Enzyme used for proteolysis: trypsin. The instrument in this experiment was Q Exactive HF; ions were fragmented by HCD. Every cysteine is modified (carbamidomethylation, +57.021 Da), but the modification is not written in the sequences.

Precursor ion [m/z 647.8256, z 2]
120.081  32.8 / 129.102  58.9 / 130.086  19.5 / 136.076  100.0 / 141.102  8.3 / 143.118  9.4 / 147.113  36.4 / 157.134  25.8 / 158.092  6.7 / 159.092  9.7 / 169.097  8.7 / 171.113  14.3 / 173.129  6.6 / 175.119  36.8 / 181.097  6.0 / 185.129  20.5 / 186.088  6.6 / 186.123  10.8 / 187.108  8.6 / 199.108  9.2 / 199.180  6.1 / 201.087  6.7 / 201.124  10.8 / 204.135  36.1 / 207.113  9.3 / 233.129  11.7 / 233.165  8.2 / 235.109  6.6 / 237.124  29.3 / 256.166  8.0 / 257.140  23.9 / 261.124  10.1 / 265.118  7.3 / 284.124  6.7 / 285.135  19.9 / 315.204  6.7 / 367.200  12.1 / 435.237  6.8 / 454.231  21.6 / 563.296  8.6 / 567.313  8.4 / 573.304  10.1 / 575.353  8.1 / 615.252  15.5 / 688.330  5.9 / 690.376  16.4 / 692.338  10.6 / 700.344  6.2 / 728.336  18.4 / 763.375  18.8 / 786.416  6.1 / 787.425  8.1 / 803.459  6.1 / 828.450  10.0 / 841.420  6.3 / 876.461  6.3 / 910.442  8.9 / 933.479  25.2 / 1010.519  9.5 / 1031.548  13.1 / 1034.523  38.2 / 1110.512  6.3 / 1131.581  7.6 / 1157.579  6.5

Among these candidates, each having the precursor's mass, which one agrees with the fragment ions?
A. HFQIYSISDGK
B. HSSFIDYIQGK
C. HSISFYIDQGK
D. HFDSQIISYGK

D - HFDSQIISYGK. Matched b and y ions by option: 5 for A, 3 for B, 3 for C and 11 for D.

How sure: near certain, 99%
Assignments: 120.081 -> immonium F | 129.102 -> y1-H2O | 130.086 -> y1-NH3 | 136.076 -> immonium Y | 147.113 -> y1 | 186.123 -> y2-H2O | 187.108 -> y2-NH3 | 204.135 -> y2 | 257.140 -> a2 | 285.135 -> b2 | 367.200 -> y3 | 454.231 -> y4 | 567.313 -> y5 | 615.252 -> b5 | 700.344 -> a6 | 728.336 -> b6 | 841.420 -> b7 | 910.442 -> b8-H2O | 1010.519 -> y9 | 1157.579 -> y10